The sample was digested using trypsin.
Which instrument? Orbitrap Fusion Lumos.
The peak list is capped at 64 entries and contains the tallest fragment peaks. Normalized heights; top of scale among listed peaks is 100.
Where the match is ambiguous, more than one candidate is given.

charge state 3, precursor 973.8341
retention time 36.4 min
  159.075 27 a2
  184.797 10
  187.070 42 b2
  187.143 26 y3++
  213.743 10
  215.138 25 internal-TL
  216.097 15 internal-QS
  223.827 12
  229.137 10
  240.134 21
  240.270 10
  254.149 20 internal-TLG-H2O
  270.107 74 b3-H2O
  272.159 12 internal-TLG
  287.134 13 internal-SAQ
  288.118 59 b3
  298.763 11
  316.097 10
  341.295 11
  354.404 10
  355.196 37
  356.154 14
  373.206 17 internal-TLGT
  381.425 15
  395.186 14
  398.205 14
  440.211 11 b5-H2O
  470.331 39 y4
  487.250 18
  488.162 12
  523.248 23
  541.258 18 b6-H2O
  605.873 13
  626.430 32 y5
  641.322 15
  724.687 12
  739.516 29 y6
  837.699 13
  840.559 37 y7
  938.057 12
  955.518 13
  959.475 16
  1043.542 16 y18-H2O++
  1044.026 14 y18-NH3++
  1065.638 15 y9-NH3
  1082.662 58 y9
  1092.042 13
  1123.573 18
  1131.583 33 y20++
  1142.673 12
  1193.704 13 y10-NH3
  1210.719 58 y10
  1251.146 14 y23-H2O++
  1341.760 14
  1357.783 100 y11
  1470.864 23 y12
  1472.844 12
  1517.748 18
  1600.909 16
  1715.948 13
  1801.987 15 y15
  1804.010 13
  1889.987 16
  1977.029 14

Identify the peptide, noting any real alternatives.
GETLGTVSAQSSSDEIFQNQTIRPILK
Confidence in the match: secure

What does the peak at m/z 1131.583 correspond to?
The peak at m/z 1131.583 is y20++: the last 20 residues (SAQSSSDEIFQNQTIRPILK), charge 2+.

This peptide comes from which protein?
Glyoxalase (Fjoh_2844, A5FG01), residues 13 to 39.

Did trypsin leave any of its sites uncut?
There are none.

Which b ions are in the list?
b2 and b3.